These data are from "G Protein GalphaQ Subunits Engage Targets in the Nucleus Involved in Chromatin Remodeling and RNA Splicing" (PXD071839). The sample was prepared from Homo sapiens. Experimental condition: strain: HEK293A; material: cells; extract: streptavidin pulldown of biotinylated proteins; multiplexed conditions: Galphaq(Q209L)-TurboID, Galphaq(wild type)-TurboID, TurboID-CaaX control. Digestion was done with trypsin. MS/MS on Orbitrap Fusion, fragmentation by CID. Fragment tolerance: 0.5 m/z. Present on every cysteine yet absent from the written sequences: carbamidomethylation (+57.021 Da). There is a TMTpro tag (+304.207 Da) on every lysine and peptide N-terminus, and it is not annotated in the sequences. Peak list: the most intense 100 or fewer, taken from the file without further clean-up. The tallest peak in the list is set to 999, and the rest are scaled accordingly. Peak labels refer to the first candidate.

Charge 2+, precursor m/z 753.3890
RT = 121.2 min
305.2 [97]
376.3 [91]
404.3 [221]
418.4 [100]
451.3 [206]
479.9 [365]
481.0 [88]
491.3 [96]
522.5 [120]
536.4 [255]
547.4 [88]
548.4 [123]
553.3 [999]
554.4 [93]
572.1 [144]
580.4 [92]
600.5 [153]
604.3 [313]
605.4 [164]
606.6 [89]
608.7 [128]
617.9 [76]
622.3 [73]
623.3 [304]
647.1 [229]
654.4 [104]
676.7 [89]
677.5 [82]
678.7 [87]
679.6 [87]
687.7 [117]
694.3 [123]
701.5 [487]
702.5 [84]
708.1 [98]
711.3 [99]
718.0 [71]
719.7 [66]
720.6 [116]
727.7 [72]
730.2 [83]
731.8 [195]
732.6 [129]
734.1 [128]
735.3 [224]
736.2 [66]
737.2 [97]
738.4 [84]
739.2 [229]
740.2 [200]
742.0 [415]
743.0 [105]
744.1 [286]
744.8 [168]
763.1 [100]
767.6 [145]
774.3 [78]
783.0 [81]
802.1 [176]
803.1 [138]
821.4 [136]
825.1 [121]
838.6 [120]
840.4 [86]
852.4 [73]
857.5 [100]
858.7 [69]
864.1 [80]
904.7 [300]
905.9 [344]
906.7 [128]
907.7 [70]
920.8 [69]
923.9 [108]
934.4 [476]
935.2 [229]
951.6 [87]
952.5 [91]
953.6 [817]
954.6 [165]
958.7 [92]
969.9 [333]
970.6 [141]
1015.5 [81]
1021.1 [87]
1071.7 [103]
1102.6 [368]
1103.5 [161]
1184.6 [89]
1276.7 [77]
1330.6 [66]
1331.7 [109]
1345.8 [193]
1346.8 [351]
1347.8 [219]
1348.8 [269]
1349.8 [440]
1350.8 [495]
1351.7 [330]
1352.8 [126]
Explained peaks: 553.3 [y4], 852.4 [y7], 1015.5 [y8], 1102.6 [y9], 404.3 [b1], 491.3 [b2], 654.4 [b3], 767.6 [b4], 838.6 [b5], 953.6 [b6], 1184.6 [b8], 1331.7 [b9], 305.2 [y2-NH3], 376.3 [a1], 554.4 [y4 M+1], 954.6 [b6 M+1], 1103.5 [y9 M+1]
Proposed peptides:
  VSYIADCAFR, near certain, 99%
Formula: C61[13C]7H105N15[15N]2O19S
Precursor error: -2.3 ppm
Bonds covered: 8 of 9
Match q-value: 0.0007
Source protein: Leucine-rich repeats and immunoglobulin-like domains protein 3 (LRIG3, Q6UXM1)
Protein positions: 347-356
Stretches of unproven order: C7-A8